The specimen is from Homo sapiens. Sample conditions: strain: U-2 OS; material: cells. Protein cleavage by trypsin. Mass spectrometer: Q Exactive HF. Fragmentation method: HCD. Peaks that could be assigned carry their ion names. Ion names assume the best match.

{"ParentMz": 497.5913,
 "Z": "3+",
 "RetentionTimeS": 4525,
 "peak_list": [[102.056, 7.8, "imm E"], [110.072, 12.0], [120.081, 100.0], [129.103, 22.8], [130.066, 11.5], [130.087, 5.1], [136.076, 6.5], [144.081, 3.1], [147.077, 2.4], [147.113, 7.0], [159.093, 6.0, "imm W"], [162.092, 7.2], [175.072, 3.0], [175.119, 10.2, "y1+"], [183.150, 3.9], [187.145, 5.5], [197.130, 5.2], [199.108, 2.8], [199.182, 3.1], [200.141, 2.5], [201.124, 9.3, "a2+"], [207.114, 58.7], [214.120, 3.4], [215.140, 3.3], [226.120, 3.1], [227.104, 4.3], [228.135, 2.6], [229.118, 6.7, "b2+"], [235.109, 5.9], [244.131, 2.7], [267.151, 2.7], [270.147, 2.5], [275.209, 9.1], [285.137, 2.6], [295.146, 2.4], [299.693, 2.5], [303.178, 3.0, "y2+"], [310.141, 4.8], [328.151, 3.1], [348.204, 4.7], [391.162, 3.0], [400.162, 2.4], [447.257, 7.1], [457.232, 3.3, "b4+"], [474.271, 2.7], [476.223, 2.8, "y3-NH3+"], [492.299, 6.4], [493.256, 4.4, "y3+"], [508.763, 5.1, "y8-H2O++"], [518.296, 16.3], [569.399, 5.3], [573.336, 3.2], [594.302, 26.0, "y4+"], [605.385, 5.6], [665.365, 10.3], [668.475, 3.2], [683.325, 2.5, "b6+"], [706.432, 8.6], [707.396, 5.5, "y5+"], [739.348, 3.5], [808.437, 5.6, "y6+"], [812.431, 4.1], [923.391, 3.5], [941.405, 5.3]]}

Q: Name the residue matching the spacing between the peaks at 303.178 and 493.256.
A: Gap of 190.078 observed, consistent with residue mass 190.074 for tryptophan (W) with oxidation to kynurenine.

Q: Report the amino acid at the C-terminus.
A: R, that is, arginine.

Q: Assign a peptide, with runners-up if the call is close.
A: LDIDPETITW(+3.99)QR
ID confidence: fairly high, 90%

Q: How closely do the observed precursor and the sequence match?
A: Referenced to the computed m/z of 497.5877, the error is +7.2 ppm.

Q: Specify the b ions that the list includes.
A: b2, b4 and b6.

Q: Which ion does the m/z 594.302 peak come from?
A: The peak at m/z 594.302 is y4+: the last 4 residues (TWQR), charge 1+.